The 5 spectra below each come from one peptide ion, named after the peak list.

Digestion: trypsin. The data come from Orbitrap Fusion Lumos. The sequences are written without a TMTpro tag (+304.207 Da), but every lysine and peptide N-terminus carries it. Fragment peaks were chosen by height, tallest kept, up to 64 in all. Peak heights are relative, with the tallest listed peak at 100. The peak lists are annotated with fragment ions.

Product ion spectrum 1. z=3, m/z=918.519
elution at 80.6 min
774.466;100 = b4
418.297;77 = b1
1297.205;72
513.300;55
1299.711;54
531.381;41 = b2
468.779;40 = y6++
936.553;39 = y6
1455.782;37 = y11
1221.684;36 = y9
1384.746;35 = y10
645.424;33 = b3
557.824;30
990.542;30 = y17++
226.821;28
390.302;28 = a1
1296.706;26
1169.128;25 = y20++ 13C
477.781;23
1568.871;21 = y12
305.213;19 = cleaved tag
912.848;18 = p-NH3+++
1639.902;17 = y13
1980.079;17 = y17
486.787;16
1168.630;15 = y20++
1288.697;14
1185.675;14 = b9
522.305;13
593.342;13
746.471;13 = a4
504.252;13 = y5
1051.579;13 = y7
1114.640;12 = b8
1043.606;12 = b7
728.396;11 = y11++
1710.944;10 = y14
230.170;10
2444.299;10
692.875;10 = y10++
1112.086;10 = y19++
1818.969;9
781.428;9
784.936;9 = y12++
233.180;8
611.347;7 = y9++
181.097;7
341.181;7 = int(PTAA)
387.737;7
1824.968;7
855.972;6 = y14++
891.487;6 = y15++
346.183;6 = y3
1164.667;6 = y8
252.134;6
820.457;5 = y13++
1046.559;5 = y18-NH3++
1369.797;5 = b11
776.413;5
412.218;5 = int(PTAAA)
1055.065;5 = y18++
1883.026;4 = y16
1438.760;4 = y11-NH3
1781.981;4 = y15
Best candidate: IINEPTAAALAYGLDKGTGNR
Confidence: firm, 99%
Modified residues: only the fixed ones | Precursor neutral mass: 2752.535 Da

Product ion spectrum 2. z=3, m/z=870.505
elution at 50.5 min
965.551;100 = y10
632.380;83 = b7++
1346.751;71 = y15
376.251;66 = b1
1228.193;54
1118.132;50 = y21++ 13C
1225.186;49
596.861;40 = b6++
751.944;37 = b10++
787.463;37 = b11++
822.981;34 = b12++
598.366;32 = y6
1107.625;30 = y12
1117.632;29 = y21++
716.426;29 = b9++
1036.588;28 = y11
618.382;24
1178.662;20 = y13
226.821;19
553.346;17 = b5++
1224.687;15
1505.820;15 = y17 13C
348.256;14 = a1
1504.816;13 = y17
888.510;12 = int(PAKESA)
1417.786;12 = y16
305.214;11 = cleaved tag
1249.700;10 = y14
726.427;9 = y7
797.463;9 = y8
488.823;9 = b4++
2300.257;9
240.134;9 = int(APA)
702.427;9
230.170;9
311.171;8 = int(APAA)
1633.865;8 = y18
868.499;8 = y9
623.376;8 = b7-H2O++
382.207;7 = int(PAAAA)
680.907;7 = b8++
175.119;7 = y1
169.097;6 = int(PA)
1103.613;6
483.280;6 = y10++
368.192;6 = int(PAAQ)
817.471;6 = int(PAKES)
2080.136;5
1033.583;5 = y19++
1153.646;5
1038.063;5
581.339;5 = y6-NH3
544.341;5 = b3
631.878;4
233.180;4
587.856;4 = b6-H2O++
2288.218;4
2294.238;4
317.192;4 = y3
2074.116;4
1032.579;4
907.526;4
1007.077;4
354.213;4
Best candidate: APAKESAPAAAAPAAQPALAAR
Confidence: firm, 99%
Modified residues: only the fixed ones | Precursor neutral mass: 2608.493 Da

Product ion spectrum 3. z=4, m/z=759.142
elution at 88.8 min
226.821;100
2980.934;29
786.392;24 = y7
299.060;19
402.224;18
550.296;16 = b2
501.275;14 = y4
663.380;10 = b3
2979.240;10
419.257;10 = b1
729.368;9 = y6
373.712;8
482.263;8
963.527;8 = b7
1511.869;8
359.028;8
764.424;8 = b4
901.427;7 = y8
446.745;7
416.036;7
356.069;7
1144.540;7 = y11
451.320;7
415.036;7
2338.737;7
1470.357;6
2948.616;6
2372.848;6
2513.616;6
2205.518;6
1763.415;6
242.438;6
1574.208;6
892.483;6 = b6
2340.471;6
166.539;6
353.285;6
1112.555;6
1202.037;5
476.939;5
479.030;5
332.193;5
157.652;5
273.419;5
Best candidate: NMITGAAQMDGAILVVAATDGPMPQTR
Confidence: good, 90%
Modified residues: only the fixed ones | Precursor neutral mass: 3032.539 Da

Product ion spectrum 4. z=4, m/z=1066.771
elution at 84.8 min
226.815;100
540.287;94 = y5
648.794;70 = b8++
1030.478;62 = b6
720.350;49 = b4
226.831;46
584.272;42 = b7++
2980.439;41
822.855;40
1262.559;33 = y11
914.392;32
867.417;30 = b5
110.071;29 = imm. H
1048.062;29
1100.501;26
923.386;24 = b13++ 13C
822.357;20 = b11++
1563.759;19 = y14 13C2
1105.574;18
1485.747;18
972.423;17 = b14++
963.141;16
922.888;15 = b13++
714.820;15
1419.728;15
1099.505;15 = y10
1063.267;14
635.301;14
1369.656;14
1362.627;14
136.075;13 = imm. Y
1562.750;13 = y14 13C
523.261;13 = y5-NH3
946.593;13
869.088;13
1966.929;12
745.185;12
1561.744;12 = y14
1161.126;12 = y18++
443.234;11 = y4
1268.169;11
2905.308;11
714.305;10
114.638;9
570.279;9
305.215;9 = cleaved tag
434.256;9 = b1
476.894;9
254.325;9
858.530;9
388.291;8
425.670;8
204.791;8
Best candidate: EGNDFYHEMTDSNVIDKVSLVYGQMNEPPGNR
Confidence: good, 90%
Modified residues: only the fixed ones | Precursor neutral mass: 4263.055 Da

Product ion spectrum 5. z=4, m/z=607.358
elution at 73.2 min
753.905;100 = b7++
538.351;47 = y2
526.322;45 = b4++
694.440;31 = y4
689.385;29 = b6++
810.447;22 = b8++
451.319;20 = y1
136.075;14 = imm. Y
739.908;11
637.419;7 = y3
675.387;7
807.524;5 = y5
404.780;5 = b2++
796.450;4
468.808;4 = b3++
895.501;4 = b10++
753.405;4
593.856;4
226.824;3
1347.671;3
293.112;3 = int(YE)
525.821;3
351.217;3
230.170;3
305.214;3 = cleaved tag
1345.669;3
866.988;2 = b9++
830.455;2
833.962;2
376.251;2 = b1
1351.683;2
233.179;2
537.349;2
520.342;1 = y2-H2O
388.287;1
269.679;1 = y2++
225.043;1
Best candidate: AKQDYYEILGVSK
Confidence: firm, 99%
Modified residues: only the fixed ones | Precursor neutral mass: 2425.403 Da